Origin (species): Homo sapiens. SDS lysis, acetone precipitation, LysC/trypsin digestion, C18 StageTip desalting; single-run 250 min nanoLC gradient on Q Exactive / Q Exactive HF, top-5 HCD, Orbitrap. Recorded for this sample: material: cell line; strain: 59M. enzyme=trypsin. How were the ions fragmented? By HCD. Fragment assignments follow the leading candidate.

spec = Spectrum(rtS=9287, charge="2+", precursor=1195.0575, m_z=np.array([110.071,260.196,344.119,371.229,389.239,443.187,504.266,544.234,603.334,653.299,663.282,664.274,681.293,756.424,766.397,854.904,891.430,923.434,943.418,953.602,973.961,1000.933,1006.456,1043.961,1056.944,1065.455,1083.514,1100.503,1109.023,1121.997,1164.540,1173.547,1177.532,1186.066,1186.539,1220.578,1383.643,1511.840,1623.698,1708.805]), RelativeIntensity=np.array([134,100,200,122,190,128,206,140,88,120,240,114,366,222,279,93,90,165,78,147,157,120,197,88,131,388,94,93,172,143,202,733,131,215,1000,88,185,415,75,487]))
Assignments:
p-NH3++: 1186.539
y14: 1708.805
b18++: 1065.455
b6: 681.293
y6: 766.397
b6-H2O: 663.282
y4: 504.266
b3: 344.119
b9: 1006.456
y3: 389.239
y11: 1383.643
y19++: 1109.023
y15++: 923.434
y16++: 973.961
b19++: 1121.997
b5: 544.234
immonium H: 110.071
b18-NH3++: 1056.944
b4: 443.187
y3-H2O: 371.229
b17++: 1000.933
a6: 653.299
b6-NH3: 664.274
y2: 260.196
y9: 1083.514
y14++: 854.904
y19-NH3++: 1100.503
b8: 891.430
y10: 1220.578
y5: 603.334
b16++: 943.418
b14: 1623.698
Peptide: (carb)-ENGVTHPIDYHTTDYVDEIK (confidence 0.90)
Intensity explained: 74%
Source protein: Synaptic vesicle membrane protein VAT-1 homolog (VAT1, Q99536)